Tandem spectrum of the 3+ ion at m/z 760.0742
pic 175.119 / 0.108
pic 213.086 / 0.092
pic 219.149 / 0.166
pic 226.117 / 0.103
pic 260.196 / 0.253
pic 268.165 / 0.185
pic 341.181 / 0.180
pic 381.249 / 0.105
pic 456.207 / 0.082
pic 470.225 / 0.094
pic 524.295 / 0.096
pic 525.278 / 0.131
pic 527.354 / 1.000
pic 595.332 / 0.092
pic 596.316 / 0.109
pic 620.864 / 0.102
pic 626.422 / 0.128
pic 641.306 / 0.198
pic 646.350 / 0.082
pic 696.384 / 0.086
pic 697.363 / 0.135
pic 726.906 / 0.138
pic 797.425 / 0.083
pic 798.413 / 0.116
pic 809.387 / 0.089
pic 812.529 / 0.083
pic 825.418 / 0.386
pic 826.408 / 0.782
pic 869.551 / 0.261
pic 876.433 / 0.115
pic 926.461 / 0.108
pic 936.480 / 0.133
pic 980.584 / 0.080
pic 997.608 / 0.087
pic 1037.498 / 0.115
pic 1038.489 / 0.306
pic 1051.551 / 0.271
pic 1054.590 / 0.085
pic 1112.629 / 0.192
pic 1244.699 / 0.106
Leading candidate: N(deam)RGPVATEPDKDQGSVVPGLLK (fairly high, 90%)
Precursor mass error: +1.9 ppm; Backbone bonds with an ion: 12 of 21; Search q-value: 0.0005
Assignments:
213.086 → internal PD
260.196 → y(2)
268.165 → internal PVA
341.181 → internal PDK
381.249 → internal PGLL
456.207 → internal PDKD
470.225 → internal EPDK
525.278 → b(5)
527.354 → y(5)
596.316 → b(6)
620.864 → y(12)^2+
626.422 → y(6)
641.306 → b(12)^2+
697.363 → b(7)
726.906 → y(14)^2+
798.413 → a(8)
809.387 → b(8)-NH3
812.529 → y(8)
826.408 → b(8)
869.551 → y(9)
876.433 → b(17)^2+
980.584 → y(10)-NH3
997.608 → y(10)
1038.489 → b(10)
1112.629 → y(11)

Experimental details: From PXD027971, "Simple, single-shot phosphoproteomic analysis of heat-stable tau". Organisms in this study: Macaca mulatta and Rattus norvegicus. Sample details: material: dorsolateral prefrontal cortex; time: 28.6 years of age; age group: aged; extract: heat-stable fraction, total lysate (unenriched). Digestion was done with trypsin. Spectra from Q Exactive.